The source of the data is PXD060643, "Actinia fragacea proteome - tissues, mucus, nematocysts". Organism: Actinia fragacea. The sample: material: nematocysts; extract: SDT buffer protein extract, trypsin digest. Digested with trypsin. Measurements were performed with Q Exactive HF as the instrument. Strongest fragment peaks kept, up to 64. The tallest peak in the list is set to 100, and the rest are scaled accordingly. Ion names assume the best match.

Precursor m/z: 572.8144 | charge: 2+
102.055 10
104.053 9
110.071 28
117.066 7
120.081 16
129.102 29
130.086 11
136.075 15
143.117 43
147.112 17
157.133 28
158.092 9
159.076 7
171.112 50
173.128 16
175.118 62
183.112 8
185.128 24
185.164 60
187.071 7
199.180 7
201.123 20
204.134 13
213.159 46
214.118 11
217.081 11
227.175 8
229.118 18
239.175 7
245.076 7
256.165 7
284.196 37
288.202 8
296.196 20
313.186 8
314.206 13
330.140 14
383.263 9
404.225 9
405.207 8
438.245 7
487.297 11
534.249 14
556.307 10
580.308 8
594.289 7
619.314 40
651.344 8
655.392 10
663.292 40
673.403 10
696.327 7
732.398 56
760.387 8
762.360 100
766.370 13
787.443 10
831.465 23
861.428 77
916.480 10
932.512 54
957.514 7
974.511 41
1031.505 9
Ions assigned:
m/z 102.055: immonium E
m/z 143.117: a2
m/z 158.092: y1-NH3
m/z 171.112: b2
m/z 175.118: y1
m/z 284.196: b3
m/z 383.263: b4
m/z 405.207: y3
m/z 534.249: y4
m/z 663.292: y5
m/z 762.360: y6
m/z 861.428: y7
m/z 974.511: y8
Proposed sequence: AVIVVEETER
Probability: 99%
Modified residues: none; Elemental formula: C49H85N13O18; Monoisotopic mass: 1143.6136 Da; Intensity explained: 38%; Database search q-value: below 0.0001; Neutral mass: 1143.614 Da
Likely also present: VLTVISQTQR (2+, m/z 572.84): b2 213.159, b3 314.206, y3 404.225, y5 619.314, y6 732.398, y7 831.465, y8 932.512